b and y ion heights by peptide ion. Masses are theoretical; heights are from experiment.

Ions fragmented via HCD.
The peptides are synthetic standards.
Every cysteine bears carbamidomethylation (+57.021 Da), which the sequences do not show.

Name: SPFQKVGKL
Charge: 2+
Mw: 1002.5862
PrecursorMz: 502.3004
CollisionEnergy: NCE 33
mz: [132.102,185.092,260.197,317.218,332.160,336.724,410.258,416.287,436.753,458.784,460.219,544.382,588.314,672.440,687.382,744.404,819.509,872.499,916.561]
h: [0.08,0.47,0.11,0.20,0.13,0.01,0.19,0.18,0.20,1.00,0.10,0.41,0.07,0.38,0.14,0.08,0.76,0.02,0.04]
label: ["y(1)","b(2)","y(2)","y(3)","b(3)","y(6)++","y(7)++","y(4)","b(8)++","y(8)++","b(4)","y(5)","b(5)","y(6)","b(6)","b(7)","y(7)","b(8)","y(8)"]

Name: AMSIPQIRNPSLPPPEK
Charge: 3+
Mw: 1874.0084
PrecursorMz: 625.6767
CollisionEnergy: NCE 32
mz: [147.113,203.085,284.160,290.117,373.208,403.201,432.745,470.261,567.314,567.817,624.359,680.398,688.388,736.915,793.457,836.973,864.483,902.493,978.525]
h: [0.02,0.16,0.02,0.18,0.05,0.01,0.01,0.18,0.54,0.01,0.02,0.02,0.03,1.00,0.09,0.39,0.02,0.01,0.01]
label: ["y(1)","b(2)","y(5)++","b(3)","y(3)","b(4)","y(8)++","y(4)","y(5)","y(10)++","y(11)++","y(6)","y(12)++","y(13)++","y(14)++","y(15)++","y(8)","y(16)++","y(9)"]

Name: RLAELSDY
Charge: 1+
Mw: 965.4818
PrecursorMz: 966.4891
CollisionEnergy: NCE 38
mz: [182.081,270.192,297.108,341.230,384.140,470.272,583.356,670.388,785.415]
h: [0.10,0.12,0.12,0.10,0.04,0.47,0.09,0.21,1.00]
label: ["y(1)","b(2)","y(2)","b(3)","y(3)","b(4)","b(5)","b(6)","b(7)"]

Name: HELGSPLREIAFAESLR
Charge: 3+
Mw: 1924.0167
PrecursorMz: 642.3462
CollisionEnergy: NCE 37
mz: [175.119,267.109,288.203,375.235,380.193,510.267,524.246,566.809,575.315,596.328,602.328,675.862,701.396,722.383,744.912,773.423,793.420,829.965,894.486,906.504,1035.547]
h: [0.20,0.40,0.02,0.13,0.03,0.02,0.02,0.02,0.07,0.02,0.02,0.03,0.10,0.10,0.08,0.37,0.15,1.00,0.82,0.08,0.10]
label: ["y(1)","b(2)","y(2)","y(3)","b(3)","b(9)++","b(5)","b(10)++","y(5)","y(10)++","b(11)++","b(12)++","y(12)++","y(6)","y(13)++","y(14)++","y(7)","y(15)++","y(16)++","y(8)","y(9)"]

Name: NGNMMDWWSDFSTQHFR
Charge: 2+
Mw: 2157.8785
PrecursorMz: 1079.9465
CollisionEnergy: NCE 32
mz: [172.072,175.119,286.115,322.187,417.155,459.246,663.223,748.839,775.385,937.393,1037.480,1124.512,1310.591,1496.671,1611.698,1742.738]
h: [0.23,0.16,0.40,0.20,0.23,0.26,0.07,0.05,0.05,0.07,0.31,1.00,0.76,0.37,0.32,0.13]
label: ["b(2)","y(1)","b(3)","y(2)","b(4)","y(3)","b(6)","y(11)++","y(6)","y(14)++","y(8)","y(9)","y(10)","y(11)","y(12)","y(13)"]

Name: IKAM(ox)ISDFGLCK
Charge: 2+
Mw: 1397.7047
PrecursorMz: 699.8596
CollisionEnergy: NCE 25
mz: [147.113,242.186,307.143,313.223,420.228,460.259,477.249,573.343,579.270,624.317,643.318,660.375,739.344,775.402,826.376,922.470,939.460,979.492,1086.496,1092.576,1157.533,1252.606]
h: [0.10,0.40,0.23,0.07,0.02,0.10,0.11,0.13,0.06,0.46,0.61,0.02,0.09,0.32,0.41,0.06,0.23,0.05,0.19,0.16,1.00,0.07]
label: ["y(1)","b(2)","y(2)","b(3)","y(3)","b(4)","y(4)","b(5)","y(10)++","y(5)","y(11)++","b(6)","y(6)","b(7)","y(7)","b(8)","y(8)","b(9)","y(9)","b(10)","y(10)","b(11)"]

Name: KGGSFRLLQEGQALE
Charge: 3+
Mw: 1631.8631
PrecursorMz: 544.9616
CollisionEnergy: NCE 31
mz: [148.060,186.124,261.145,317.177,330.177,332.182,430.261,494.290,558.812,578.820,587.322,633.347,651.352,652.354,686.870,743.412,746.431,859.515,987.573,1116.616,1173.637,1301.696,1303.700,1372.733]
h: [0.51,0.01,0.16,0.01,0.01,0.01,0.02,0.07,0.09,0.03,0.14,0.01,0.67,0.20,1.00,0.12,0.01,0.02,0.02,0.01,0.02,0.01,0.01,0.01]
label: ["y(1)","b(2)","y(2)","b(6)++","b(4)","y(3)","b(8)++","b(9)++","b(10)++","y(10)++","b(11)++","b(6)","b(12)++","y(11)++","b(13)++","b(14)++","b(7)","b(8)","b(9)","b(10)","b(11)","b(12)","y(11)","b(13)"]

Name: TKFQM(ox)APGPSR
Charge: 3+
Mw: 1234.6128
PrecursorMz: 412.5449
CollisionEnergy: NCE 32
mz: [175.119,180.106,230.150,253.142,257.143,262.151,326.660,359.204,362.178,416.225,430.208,505.277,513.278,567.790,584.315,652.312,723.349,731.350]
h: [0.08,0.02,0.04,0.02,0.17,0.02,0.03,0.15,0.01,0.31,0.01,0.06,1.00,0.01,0.07,0.03,0.01,0.01]
label: ["y(1)","y(3)++","b(2)","b(4)++","y(5)++","y(2)","b(5)++","y(3)","b(6)++","y(4)","y(8)++","b(4)","y(5)","y(10)++","y(6)","b(5)","b(6)","y(7)"]

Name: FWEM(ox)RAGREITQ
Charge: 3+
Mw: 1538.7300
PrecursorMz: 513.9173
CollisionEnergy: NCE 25
mz: [147.076,248.124,334.155,463.198,465.759,539.277,590.272,603.798,646.814,696.838,697.338]
h: [0.17,0.04,0.13,0.01,0.02,0.10,0.02,1.00,0.09,0.69,0.75]
label: ["y(1)","y(2)","b(2)","b(3)","y(8)++","y(9)++","b(9)++","y(10)++","b(10)++","y(11)++","b(11)++"]

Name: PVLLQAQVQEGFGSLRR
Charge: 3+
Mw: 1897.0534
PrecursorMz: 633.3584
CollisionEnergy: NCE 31
mz: [175.119,197.128,310.213,396.727,423.297,461.249,525.278,551.355,574.812,622.392,638.841,674.360,738.389,750.451,792.448,794.931,851.473,901.008]
h: [0.04,0.35,0.22,0.02,0.05,0.01,0.02,0.02,0.03,0.01,0.07,0.24,0.39,0.01,0.02,0.49,1.00,0.19]
label: ["y(1)","b(2)","b(3)","y(7)++","b(4)","y(8)++","y(9)++","b(5)","y(10)++","b(6)","y(11)++","y(12)++","y(13)++","b(7)","y(7)","y(14)++","y(15)++","y(16)++"]

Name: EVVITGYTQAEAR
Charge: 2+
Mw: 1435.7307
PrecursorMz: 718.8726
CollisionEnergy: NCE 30
mz: [175.119,229.118,246.156,328.187,375.199,441.271,446.236,498.741,542.318,555.283,574.294,675.342,838.405,895.427,996.474,1109.559,1208.627]
h: [0.04,0.44,0.07,0.28,0.01,0.03,0.07,0.01,0.01,0.01,0.07,0.19,0.14,0.64,1.00,0.44,0.17]
label: ["y(1)","b(2)","y(2)","b(3)","y(3)","b(4)","y(4)","y(9)++","b(5)","y(10)++","y(5)","y(6)","y(7)","y(8)","y(9)","y(10)","y(11)"]

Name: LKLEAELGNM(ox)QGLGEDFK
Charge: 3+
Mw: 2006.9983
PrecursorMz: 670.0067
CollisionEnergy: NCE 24
mz: [147.113,242.186,294.181,342.700,354.682,355.270,383.193,409.208,427.753,447.222,484.313,484.774,520.740,538.251,555.350,558.292,577.761,595.272,606.272,622.321,650.832,662.814,684.393,707.374,708.356,727.335,735.885,762.854,765.378,797.477,800.406,827.375,854.498,857.919,883.917,893.436,931.454,947.964,968.541,1040.472,1115.577,1154.515,1211.536,1243.635,1300.657,1324.620]
h: [0.12,0.24,0.46,0.01,0.02,0.06,0.01,0.17,0.01,0.06,0.14,0.08,0.30,0.07,0.12,0.42,0.15,0.87,0.21,0.21,0.20,0.30,0.31,0.08,0.30,0.07,0.02,0.08,1.00,0.26,0.02,0.02,0.10,0.10,0.06,0.27,0.03,0.02,0.19,0.06,0.07,0.02,0.05,0.01,0.02,0.01]
label: ["y(1)","b(2)","y(2)","b(6)++","y(6)++","b(3)","y(7)++","y(3)","b(8)++","y(8)++","b(4)","b(9)++","y(9)++","y(4)","b(5)","b(10)++","y(10)++","y(5)","y(11)++","b(11)++","b(12)++","y(12)++","b(6)","b(13)++","y(6)","y(13)++","b(14)++","y(14)++","y(7)","b(7)","b(15)++","y(15)++","b(8)","b(16)++","y(16)++","y(8)","b(17)++","y(17)++","b(9)","y(9)","b(10)","y(10)","y(11)","b(11)","b(12)","y(12)"]